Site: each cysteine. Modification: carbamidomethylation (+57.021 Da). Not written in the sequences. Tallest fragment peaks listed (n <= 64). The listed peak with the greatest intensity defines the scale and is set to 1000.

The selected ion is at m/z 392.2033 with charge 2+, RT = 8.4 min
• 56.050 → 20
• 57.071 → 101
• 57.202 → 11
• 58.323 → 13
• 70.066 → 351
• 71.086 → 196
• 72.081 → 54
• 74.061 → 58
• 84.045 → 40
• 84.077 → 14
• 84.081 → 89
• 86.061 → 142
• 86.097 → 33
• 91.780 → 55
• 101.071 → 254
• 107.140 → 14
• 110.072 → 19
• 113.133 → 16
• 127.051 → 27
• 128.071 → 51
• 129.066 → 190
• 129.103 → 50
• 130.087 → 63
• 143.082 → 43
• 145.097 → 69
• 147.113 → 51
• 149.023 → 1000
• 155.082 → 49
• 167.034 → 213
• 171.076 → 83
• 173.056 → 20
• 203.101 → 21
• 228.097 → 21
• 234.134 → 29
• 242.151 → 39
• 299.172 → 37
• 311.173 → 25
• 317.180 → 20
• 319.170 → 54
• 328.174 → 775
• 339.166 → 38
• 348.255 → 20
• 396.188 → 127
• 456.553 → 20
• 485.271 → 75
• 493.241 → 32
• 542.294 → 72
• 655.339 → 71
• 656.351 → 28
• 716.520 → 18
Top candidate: QAEPNPK (confidence 50%) or other (confidence 50%)
Observed mass: 782.392 Da
Ion assignments:
mz,ion
70.07,immonium P
84.05,immonium E-H2O
84.08,immonium K-NH3
101.07,a1
129.10,y1-H2O
130.09,y1-NH3
147.11,y1
319.17,y6-H2O(2+)
328.17,y6(2+)
655.34,y6

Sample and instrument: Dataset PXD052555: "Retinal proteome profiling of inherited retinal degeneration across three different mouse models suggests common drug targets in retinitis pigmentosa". The analysed material came from Mus musculus. Sample conditions: material: retina; genotype: Pde6b rd10 homozygous; health: retinitis pigmentosa model; time: postnatal day 38; setting: dark rearing to postnatal day 28, then cyclic light rearing for 9 days; sex: female. Peptides were generated by digestion with trypsin. Tandem mass spectra were obtained on Q Exactive by means of HCD fragmentation.